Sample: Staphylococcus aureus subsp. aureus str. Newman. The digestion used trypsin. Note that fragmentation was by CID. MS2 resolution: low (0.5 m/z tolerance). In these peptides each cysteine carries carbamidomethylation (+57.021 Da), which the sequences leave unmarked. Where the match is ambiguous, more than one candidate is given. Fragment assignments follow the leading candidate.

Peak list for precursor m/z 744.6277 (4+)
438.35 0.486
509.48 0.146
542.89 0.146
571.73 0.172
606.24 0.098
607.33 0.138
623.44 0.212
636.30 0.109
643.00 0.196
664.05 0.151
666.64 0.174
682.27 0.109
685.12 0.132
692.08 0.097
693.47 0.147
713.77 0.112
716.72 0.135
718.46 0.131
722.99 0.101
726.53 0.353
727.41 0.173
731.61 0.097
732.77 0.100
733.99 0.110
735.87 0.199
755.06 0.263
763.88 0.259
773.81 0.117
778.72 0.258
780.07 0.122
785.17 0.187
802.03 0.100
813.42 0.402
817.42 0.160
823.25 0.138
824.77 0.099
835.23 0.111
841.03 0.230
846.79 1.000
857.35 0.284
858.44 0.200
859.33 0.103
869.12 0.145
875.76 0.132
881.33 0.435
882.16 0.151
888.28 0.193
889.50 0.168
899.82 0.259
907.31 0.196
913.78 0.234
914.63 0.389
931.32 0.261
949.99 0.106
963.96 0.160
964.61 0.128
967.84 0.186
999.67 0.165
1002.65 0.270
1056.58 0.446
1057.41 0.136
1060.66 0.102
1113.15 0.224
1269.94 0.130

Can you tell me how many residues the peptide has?
It has 28 residues.

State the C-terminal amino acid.
It is arginine (R).

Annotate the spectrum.
y4+ = 438.35, y5+ = 509.48, b10++ or b16+++ = 571.73, b11++ = 607.33, y6+ = 623.44, b12++ = 664.05, b14++ = 763.88, b15++ = 813.42, b24+++ = 846.79, b17++ = 914.63, b18++ = 963.96, b19++ = 999.67, b20++ = 1056.58, b24++ = 1269.94

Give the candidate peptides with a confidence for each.
1. FR(+10)DSVHSGMDALTVVSDVANIQNAPGVR(+10) (secure, 99%)

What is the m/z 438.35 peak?
m/z 438.35 is labelled y4+, which refers to the last 4 residues (PGVR), charge 1+.

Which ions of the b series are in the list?
b11, b12, b14, b15, b17, b18, b19, b20 and b24.